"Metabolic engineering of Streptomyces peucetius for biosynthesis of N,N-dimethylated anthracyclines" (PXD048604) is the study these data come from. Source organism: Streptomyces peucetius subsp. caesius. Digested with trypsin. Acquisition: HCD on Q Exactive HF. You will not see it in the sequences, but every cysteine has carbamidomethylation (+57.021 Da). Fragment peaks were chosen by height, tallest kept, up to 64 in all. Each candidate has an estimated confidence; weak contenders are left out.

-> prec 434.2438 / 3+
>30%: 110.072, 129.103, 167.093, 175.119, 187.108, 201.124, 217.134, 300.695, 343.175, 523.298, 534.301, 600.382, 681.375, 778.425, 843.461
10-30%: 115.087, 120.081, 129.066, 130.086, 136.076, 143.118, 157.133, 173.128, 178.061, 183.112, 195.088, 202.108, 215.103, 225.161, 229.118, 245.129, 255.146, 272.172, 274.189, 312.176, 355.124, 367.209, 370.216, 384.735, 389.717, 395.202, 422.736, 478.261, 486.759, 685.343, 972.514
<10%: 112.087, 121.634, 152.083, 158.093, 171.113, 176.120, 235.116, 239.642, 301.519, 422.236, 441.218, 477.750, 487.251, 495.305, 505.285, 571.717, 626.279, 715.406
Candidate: KSIGHPFVYPR, 99%
Error: +0.6 ppm; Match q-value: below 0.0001; From protein: Citrate synthase (OGH68_12335, A0ABY6I8L1); Location: 179-189; Precursor neutral mass: 1299.710 Da
Peaks accounted for: H immonium at 110.072, R-NH3 immonium at 112.087, F immonium at 120.081, Y immonium at 136.076, y1-NH3 at 158.093, y1 at 175.119, y1 13C at 176.120, y2-NH3 at 255.146, y2 at 272.172, y6^2+ at 389.717, SIGH internal at 395.202, y8^2+ at 486.759, a5 at 495.305, b5-H2O at 505.285, b5 at 523.298, y4 at 534.301, y5 at 681.375, y6 at 778.425, y8 at 972.514